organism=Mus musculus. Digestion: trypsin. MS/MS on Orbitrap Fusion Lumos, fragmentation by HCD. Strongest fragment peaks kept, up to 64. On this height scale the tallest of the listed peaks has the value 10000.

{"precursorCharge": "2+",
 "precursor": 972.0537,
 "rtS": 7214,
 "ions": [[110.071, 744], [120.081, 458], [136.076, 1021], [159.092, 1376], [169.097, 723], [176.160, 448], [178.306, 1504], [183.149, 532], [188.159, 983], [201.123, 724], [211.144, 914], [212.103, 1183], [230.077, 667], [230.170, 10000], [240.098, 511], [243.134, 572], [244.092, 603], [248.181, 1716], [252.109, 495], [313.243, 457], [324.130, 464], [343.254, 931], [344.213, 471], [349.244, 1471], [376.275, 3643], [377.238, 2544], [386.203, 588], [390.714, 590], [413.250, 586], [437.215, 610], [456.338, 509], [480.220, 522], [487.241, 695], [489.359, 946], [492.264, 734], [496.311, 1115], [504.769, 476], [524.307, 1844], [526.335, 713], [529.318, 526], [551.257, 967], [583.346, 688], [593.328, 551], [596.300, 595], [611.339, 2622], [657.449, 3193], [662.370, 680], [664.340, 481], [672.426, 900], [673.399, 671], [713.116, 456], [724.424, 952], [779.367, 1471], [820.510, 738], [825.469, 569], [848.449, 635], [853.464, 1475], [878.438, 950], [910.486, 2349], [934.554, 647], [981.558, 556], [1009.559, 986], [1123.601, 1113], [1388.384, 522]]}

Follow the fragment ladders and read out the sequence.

Precursor m/z 972.0537 at 2+ works out to 1942.093 Da neutral mass.

y series, C-terminal residue first, counted from water plus a proton (19.018):
y1 376.275: +357.257 = K(+229.16)
y2 489.359: +113.084 = L/I
y4 657.449: +168.090 = maybe A + P; order not shown
y5 820.510: +163.061 = Y
y6 934.554: +114.044 = N
Delta (MH+ - last y): 1008.55 = unidentified residues

Starting from a proton (1.007), the b series reads from the N-terminus:
b1 377.238: +376.231 = F with the terminal +229.16
b2 524.307: +147.069 = F
b3 611.339: +87.032 = S
b4 724.424: +113.085 = L/I
b5 853.464: +129.040 = E
b6 910.486: +57.022 = G
b7 1009.559: +99.073 = V
b8 1123.601: +114.042 = N

That gives (tmt)-FFSLEGVNY[168.090]LK(tmt); these steps do not settle the rest. Each L may be isoleucine.

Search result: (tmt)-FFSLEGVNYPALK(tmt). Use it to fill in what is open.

Gap 168.090 -> PA (168.090)
Peptide mass: 1942.097 Da (calculated).

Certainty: 99%
Peaks accounted for: 120.081: F immonium, 136.076: Y immonium, 169.097: int(PA), 201.123: int(SL), 230.170: whole tag, 243.134: int(LE), 349.244: a(1)+, 376.275: y(1)+, 377.238: b(1)+, 489.359: y(2)+, 496.311: a(2)+, 524.307: b(2)+, 583.346: a(3)+, 593.328: b(3)-H2O+, 611.339: b(3)+, 657.449: y(4)+, 724.424: b(4)+, 820.510: y(5)+, 825.469: a(5)+, 853.464: b(5)+, 910.486: b(6)+, 934.554: y(6)+, 981.558: a(7)+, 1009.559: b(7)+, 1123.601: b(8)+